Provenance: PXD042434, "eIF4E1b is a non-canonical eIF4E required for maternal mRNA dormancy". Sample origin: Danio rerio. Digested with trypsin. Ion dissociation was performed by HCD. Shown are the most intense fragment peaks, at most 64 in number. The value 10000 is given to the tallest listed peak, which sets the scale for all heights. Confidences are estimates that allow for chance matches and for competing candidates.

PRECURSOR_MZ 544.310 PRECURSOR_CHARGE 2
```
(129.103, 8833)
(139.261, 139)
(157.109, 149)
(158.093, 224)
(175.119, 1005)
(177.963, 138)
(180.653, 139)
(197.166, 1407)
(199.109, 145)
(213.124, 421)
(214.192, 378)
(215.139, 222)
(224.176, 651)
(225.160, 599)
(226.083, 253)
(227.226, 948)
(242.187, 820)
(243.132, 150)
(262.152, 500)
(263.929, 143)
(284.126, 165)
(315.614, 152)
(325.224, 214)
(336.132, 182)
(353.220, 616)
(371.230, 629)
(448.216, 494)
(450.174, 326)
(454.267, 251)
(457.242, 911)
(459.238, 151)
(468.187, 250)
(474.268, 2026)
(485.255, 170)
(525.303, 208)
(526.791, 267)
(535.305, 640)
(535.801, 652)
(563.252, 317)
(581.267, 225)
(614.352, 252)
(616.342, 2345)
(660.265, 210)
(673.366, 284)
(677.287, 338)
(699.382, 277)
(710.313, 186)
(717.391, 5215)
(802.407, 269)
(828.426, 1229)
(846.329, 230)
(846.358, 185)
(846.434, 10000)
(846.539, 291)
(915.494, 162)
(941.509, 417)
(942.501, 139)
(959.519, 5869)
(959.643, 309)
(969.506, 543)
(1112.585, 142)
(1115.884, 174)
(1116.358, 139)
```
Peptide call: KLETAAPTTR [99%]
Mods: none; Molecular formula: C46H82N14O16; From protein: P450 (Cytochrome) oxidoreductase b isoform X1 (porb, A0AC58HA80); Residues: 50-59; Measured neutral mass: 1086.605 Da; Order not shown by the fragments: P7-T9
Annotated peaks: {"157.109": "y1-H2O", "158.093": "y1-NH3", "175.119": "y1", "199.109": "internal PT", "214.192": "a2", "215.139": "internal LE-CO", "224.176": "b2-H2O", "225.160": "b2-NH3", "242.187": "b2", "243.132": "internal LE", "353.220": "b3-H2O", "371.230": "b3", "454.267": "b4-H2O", "457.242": "y4-NH3", "474.268": "y4", "525.303": "b5-H2O", "535.305": "p-H2O²⁺", "535.801": "p-NH3²⁺", "614.352": "b6", "616.342": "y6", "699.382": "y7-H2O", "717.391": "y7", "828.426": "y8-H2O", "846.434": "y8", "941.509": "y9-H2O", "959.519": "y9"}